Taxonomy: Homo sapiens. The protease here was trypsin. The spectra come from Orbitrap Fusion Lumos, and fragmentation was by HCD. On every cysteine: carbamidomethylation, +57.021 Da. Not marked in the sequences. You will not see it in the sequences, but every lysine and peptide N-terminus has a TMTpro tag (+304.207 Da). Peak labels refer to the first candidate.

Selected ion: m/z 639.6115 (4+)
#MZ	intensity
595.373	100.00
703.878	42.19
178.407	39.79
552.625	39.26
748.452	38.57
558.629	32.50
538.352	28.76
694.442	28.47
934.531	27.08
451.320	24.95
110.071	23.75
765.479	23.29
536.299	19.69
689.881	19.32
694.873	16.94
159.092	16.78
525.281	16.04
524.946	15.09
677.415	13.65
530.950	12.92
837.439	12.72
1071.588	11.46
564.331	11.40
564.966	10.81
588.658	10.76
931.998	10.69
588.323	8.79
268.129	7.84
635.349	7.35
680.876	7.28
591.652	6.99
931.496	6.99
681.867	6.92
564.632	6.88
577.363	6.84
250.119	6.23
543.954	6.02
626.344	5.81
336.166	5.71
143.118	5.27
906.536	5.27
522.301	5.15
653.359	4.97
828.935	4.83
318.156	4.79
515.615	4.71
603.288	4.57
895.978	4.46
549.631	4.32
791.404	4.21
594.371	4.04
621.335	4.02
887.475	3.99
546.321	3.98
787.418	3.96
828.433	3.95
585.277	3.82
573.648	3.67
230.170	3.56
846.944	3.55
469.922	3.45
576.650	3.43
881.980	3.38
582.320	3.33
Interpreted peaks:
- 110.071: imm H
- 159.092: imm W
- 318.156: int HPT-H2O
- 336.166: int HPT
- 451.320: y1
- 530.950: b12(3+)
- 536.299: b7(2+)
- 538.352: y2
- 546.321: b3-H2O
- 564.331: b3
- 564.632: b13(3+)
- 564.966: b13(3+) isotope
- 577.363: y3-H2O
- 595.373: y3
- 621.335: b15(3+)
- 626.344: b9-H2O(2+)
- 635.349: b9(2+)
- 677.415: b4
- 694.442: y4
- 694.873: b10-H2O(2+)
- 703.878: b10(2+)
- 748.452: b5
- 765.479: y5
- 837.439: b13-H2O(2+)
- 895.978: b14(2+)
- 906.536: a6
- 931.496: b15(2+)
- 931.998: b15(2+) isotope
- 934.531: b6
- 1071.588: b7
Top candidate: ATSLAWHPTHPSTVAVGSK
Match confidence: almost certain
Modified residues: only the fixed ones
Explained intensity: 64%
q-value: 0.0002
Neutral mass: 2554.417 Da
Residues the ladder does not order: A1-S3, P8-T9, P11-S12